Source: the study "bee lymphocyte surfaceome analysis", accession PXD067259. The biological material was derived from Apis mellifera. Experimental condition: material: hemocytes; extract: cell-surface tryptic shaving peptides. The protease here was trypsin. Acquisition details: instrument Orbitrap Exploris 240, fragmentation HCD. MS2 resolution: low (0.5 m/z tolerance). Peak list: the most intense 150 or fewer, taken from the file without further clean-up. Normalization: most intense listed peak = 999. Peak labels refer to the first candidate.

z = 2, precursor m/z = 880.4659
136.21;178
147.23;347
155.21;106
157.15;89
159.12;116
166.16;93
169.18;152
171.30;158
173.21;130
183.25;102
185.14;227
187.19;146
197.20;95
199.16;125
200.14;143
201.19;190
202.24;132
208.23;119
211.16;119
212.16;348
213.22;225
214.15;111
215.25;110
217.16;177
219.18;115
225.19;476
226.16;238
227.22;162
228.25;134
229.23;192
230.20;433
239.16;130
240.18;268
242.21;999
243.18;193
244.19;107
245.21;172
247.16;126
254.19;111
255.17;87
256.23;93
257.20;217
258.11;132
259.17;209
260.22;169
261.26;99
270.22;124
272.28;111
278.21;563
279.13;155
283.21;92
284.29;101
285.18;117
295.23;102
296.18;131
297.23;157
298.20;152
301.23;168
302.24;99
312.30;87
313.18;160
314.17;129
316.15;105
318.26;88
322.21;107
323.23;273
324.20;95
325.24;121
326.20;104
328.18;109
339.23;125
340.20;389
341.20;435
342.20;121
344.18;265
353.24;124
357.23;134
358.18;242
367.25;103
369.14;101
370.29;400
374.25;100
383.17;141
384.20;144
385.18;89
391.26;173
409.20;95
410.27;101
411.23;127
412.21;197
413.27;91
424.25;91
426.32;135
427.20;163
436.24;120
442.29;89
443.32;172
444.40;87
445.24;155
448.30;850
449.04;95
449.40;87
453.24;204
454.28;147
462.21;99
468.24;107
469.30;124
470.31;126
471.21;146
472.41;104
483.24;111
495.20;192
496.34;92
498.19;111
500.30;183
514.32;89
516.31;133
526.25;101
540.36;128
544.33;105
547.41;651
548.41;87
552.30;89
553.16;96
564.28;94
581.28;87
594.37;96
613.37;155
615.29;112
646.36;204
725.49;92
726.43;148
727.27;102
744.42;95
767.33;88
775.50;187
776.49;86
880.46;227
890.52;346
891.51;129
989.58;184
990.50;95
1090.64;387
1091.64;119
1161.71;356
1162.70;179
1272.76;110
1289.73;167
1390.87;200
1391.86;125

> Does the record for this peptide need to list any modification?
No modification to report.

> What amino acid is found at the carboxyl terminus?
K, lysine.

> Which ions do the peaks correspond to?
[(147.23, "y1"), (225.19, "b2-NH3"), (242.21, "b2"), (278.21, "y2"), (353.24, "b3-NH3"), (370.29, "b3"), (374.25, "y3-NH3"), (391.26, "y3"), (443.32, "a4"), (448.30, "y4"), (453.24, "b4-H2O"), (471.21, "b4"), (547.41, "y5"), (548.41, "y5 M+1"), (581.28, "b5-H2O or y11 2+"), (646.36, "y6"), (775.50, "y7"), (776.49, "y7 M+1"), (890.52, "y8"), (891.51, "y8 M+1"), (989.58, "y9"), (990.50, "y9 M+1"), (1090.64, "y10"), (1091.64, "y10 M+1"), (1161.71, "y11"), (1162.70, "y11 M+1"), (1289.73, "y12"), (1390.87, "y13"), (1391.86, "y13 M+1")]

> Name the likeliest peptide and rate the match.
{"LQQTQATVDEVVGIMK": "99%"}

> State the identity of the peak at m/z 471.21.
At m/z 471.21: b4, corresponding to the first 4 residues (LQQT), charge 1+.

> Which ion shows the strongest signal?
m/z 242.21 is assigned as b2, that is, the first 2 residues (LQ), charge 1+.

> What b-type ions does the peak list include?
b2, b3 and b4.

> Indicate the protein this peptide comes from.
Synaptobrevin-1 (LOC725310, A0A7M7FYN4), residues 25 to 40.